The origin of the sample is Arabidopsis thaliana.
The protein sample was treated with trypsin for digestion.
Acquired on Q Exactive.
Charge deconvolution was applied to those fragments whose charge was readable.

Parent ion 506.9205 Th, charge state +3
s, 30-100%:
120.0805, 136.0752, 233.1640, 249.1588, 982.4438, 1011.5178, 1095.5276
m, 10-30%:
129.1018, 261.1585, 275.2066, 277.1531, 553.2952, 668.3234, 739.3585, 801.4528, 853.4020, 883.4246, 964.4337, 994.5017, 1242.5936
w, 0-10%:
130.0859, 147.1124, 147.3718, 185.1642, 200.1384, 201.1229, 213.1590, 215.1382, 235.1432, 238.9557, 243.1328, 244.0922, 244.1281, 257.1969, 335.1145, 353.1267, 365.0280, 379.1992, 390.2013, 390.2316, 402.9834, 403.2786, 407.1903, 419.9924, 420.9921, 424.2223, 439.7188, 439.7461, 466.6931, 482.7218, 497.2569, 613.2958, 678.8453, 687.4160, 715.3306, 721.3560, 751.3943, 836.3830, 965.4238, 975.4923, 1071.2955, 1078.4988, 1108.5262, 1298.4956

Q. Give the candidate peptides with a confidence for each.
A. YIFLENADYDKK
How sure: firm, 99%

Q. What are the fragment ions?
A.
- y1+, 147.11
- y2+, 275.21
- y3+, 390.23
- y4+, 553.30
- y5+, 668.32
- y6+, 739.36
- y7+, 853.40
- y8+, 982.44
- y9+, 1095.53
- y10+, 1242.59
- b2+, 277.15
- b3+, 424.22
- y1-H2O+, 129.10
- y1-NH3+, 130.09
- y2-H2O+, 257.20
- y7-NH3+, 836.38
- y8-H2O+, 964.43
- y8-NH3+, 965.42
- y8-H2O++, 482.72
- y9-NH3+, 1078.50
- a2+, 249.16
- int. LE-CO, 215.14
- int. IF-CO, 233.16
- int. LE, 243.13
- int. EN, 244.09
- int. DK, 244.13
- int. IF, 261.16
- int. FLE, 390.20
- int. YDK, 407.19
- imm. F, 120.08
- imm. Y, 136.08